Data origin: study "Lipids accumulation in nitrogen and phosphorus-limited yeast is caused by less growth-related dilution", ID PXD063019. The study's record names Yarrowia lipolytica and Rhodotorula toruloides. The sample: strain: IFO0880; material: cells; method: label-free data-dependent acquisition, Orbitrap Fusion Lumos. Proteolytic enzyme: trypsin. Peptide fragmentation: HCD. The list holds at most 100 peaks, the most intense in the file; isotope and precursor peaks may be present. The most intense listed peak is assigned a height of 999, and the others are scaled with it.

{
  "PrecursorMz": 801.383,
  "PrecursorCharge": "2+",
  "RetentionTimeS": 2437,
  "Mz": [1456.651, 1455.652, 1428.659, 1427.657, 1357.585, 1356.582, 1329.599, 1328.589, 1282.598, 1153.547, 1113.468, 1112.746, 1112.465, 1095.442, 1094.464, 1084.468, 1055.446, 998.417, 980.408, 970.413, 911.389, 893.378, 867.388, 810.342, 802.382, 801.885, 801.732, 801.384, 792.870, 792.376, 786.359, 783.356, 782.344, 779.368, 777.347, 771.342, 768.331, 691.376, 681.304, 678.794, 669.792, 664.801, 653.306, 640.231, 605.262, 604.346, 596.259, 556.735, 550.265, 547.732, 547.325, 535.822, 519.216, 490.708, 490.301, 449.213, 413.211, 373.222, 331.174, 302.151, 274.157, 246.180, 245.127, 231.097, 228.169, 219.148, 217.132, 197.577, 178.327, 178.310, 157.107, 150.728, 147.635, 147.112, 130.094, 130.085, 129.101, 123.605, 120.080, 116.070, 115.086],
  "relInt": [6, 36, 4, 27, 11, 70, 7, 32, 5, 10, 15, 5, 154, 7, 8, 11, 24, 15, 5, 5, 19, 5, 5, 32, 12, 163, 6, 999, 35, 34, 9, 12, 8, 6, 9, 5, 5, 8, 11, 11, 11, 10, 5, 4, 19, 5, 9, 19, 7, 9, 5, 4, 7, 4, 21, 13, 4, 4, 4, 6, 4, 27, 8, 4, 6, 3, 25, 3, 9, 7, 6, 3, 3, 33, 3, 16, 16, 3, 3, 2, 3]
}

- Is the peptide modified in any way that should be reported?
  No, none to report.

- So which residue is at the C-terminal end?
  Lysine, written K.

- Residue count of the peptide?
  14 residues.

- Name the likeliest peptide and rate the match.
  RYETMETSGGPFVK
Conf.: very strong

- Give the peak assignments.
  801.38 is precursor++; 801.89 is precursor++ 13C; 1112.47 is b10+; 1356.58 is b12+; 1455.65 is b13+; 792.87 is precursor-H2O++ 13C; 792.38 is precursor-H2O++; 147.11 is y1+; 810.34 is b6+; 1328.59 is a12+; 246.18 is y2+; 1427.66 is y13-H2O+; 217.13 is int(PF-CO); 1055.45 is b9+; 490.30 is y4+; 556.74 is b10++; 605.26 is b11++; 911.39 is b7+; 129.10 is y1-H2O+; 130.09 is y1-NH3+; 998.42 is b8+; 1113.47 is b10+ 13C; 449.21 is b3+; 802.38 is precursor++ 13C2; 1084.47 is a10+; 669.79 is b12-H2O++; 678.79 is b12++; 1357.59 is b12+ 13C; 681.30 is b5+; 1153.55 is y11+; 547.73 is b10-H2O++; 596.26 is b11-H2O++; 245.13 is int(PF); 1094.46 is b10-H2O+; 691.38 is y7+; 782.34 is a6+; 550.27 is b4+; 519.22 is b9-H2O++; 1329.60 is a12+ 13C; 1095.44 is b10-NH3+; 302.15 is int(GPF); 1456.65 is b13+ 13C; 228.17 is y2-H2O+; 547.33 is y5+; 980.41 is b8-H2O+; 653.31 is a5+; 1282.60 is y12+; 893.38 is b7-H2O+; 604.35 is y6+; 1428.66 is y13-H2O+ 13C; 490.71 is b8-H2O++; 231.10 is int(ET); 120.08 is immonium F

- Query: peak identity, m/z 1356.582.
  m/z 1356.582, ion b12+, the first 12 residues (RYETMETSGGPF), charge 1+.

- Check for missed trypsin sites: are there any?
  1 left uncut: after R1.